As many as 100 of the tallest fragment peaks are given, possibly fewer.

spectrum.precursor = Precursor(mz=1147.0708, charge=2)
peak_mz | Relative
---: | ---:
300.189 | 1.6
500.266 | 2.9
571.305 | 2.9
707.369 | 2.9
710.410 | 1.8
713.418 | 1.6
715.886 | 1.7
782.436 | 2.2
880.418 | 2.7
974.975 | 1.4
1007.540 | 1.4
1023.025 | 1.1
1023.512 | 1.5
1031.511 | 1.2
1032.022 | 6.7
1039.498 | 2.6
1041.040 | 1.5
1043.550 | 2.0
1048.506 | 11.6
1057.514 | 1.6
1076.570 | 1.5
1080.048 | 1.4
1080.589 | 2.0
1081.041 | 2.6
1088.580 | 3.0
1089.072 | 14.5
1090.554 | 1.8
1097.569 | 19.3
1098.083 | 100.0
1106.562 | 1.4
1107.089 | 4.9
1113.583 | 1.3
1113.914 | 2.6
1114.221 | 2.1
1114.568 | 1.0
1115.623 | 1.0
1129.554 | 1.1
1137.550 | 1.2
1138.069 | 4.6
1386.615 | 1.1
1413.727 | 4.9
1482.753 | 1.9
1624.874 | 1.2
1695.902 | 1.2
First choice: HR(+6.02)AEAPPLER(+6.02)EDS(+79.97)GTFSLGK(+4.03), probability 0.85
Modifications: a heavy SILAC label on R2, a heavy SILAC label on R10, phosphorylation on S13 and a SILAC label on K20
Molecular formula: C82[13C]12H146[2H]4N29O35P
Calculated monoisotopic mass: 2292.1240 Da
Matched intensity: 58%
Backbone bonds with an ion: 6 of 19
Protein match: Interferon-inducible double-stranded RNA-dependent protein kinase activator A (PRKRA, O75569)
Protein positions: 6-25
Taxon: Homo sapiens
Order taken from the database: H1-R2, A3-E4, P6-E9, R10-D12, G14-K20
What each peak is: 1098.083: precursor-H3PO4²⁺, 1413.727: b12, 1138.069: precursor-H2O²⁺, 571.305: b5, 500.266: b4, 707.369: b12²⁺, 880.418: y8, 782.436: y8-H3PO4, 1482.753: b13-H3PO4, 715.886: y13-H3PO4²⁺, 713.418: y7, 300.189: b2, 1007.540: b9, 1624.874: y15-H3PO4, 1695.902: y16-H3PO4, 1023.025: b19-H3PO4²⁺

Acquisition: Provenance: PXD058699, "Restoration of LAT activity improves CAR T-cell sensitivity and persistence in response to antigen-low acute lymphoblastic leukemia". Organism of origin: Homo sapiens. Sample details: strain: Jurkat (CD22BBz CAR clone) co-incubated with NALM6; material: cells; time: 15 min co-incubation; extract: phosphopeptides (TiO2 and Fe-NTA enrichment); fraction: high pH fraction 11. Protein digestion was performed with trypsin. Run on Q Exactive HF-X, fragmented with HCD.